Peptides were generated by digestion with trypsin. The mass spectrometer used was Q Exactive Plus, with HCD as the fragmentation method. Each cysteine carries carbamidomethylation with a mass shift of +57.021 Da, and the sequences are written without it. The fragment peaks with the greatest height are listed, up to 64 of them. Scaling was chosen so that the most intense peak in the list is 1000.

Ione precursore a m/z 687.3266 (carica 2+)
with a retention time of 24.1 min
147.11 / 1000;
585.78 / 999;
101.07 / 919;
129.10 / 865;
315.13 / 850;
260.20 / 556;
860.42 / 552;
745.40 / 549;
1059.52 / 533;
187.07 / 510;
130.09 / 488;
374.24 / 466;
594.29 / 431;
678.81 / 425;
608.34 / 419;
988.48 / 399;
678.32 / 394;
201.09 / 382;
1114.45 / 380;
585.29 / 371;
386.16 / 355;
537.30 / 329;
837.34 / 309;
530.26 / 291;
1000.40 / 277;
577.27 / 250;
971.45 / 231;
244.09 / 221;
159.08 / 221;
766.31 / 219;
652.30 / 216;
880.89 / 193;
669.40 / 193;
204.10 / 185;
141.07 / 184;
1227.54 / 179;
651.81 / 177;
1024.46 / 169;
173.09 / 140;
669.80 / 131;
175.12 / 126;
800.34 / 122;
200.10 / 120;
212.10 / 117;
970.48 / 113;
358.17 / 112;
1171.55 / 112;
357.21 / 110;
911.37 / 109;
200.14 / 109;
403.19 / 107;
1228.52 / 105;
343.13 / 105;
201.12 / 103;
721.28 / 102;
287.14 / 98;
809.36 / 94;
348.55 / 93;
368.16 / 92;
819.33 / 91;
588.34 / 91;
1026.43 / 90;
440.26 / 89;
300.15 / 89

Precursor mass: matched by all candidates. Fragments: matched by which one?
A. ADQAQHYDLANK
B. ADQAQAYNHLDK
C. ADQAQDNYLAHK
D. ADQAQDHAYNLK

D
Ion types: b and y; matched: 11 for A, 11 for B, 12 for C and 20 for D.

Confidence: 0.99
Fragment matches: 147.11 is y1+, 585.78 is y10-NH3++, 101.07 is Imm-Q, 129.10 is y1-H2O+, 315.13 is b3+, 260.20 is y2+, 860.42 is y7+, 745.40 is y6+, 1059.52 is y9+, 187.07 is b2+, 130.09 is y1-NH3+, 374.24 is y3+, 594.29 is y10++, 678.81 is p-NH3++, 608.34 is y5+, 988.48 is y8+, 678.32 is p-H2O++, 1114.45 is b10+, 585.29 is y10-H2O++, 386.16 is b4+, 537.30 is y4+, 837.34 is b8+, 530.26 is y9++, 1000.40 is b9+, 971.45 is y8-NH3+, 244.09 is int DQ, 159.08 is a2+, 766.31 is b7+, 652.30 is y11++ 13C, 1227.54 is b11+, 651.81 is y11++, 200.10 is int QA, 970.48 is y8-H2O+, 358.17 is a4+, 357.21 is y3-NH3+, 287.14 is a3+, 368.16 is b4-H2O+, 819.33 is b8-H2O+